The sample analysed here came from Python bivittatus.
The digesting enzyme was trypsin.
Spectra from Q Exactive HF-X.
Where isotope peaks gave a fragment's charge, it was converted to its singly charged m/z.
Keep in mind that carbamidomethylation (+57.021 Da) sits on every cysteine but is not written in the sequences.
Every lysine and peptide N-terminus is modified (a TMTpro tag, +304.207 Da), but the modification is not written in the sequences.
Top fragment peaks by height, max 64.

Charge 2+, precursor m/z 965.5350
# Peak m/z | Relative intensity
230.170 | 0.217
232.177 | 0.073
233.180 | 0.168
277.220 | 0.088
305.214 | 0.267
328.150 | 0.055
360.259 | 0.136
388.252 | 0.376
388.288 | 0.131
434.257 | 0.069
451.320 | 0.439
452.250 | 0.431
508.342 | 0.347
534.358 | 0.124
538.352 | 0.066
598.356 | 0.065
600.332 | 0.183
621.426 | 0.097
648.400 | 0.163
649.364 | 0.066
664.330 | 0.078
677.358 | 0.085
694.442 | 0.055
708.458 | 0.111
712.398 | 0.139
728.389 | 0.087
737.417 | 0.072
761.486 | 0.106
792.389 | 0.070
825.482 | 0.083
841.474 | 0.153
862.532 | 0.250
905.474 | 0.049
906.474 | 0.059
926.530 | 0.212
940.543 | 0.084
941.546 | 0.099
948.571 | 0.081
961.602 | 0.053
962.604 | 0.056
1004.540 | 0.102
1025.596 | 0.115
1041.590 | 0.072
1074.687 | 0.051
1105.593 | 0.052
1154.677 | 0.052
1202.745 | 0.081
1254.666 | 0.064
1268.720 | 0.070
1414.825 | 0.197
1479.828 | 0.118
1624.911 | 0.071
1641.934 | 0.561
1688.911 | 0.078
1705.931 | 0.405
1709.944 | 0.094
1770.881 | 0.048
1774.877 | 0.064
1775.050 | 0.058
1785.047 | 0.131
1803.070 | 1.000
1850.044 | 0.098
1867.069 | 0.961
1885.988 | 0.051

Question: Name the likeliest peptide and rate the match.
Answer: M(+15.99)PDQLVTLNM(+15.99)K
Certainty: 99%
Competing matches: -

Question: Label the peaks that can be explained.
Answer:
intact tag	305.214
y1	451.320
b1	452.250
y2-CH4SO	534.358
y2	598.356
b3-CH4SO	600.332
y3-CH4SO	648.400
b3	664.330
y3	712.398
b4-CH4SO	728.389
y4-CH4SO	761.486
b4	792.389
y4	825.482
b5-CH4SO	841.474
y5-CH4SO	862.532
b5	905.474
y5	926.530
b6-CH4SO	940.543
b6-CH4SO isotope	941.546
y6-CH4SO	961.602
y6-CH4SO isotope	962.604
b6	1004.540
y6	1025.596
b7-CH4SO	1041.590
y7-CH4SO	1074.687
b7	1105.593
b8-CH4SO	1154.677
y8-CH4SO	1202.745
b9-CH4SO	1268.720
y10-CH4SO	1414.825

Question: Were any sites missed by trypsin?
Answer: Zero.

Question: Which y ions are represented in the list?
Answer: y1, y2, y3, y4, y5 and y6.

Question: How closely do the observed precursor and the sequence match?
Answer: Theoretical m/z 965.5353; mass error -0.3 ppm.

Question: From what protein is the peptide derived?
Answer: LOW QUALITY PROTEIN: transmembrane emp24 domain-containing protein 10 (TMED10, A0A9F2RFI4), residues 125 to 135.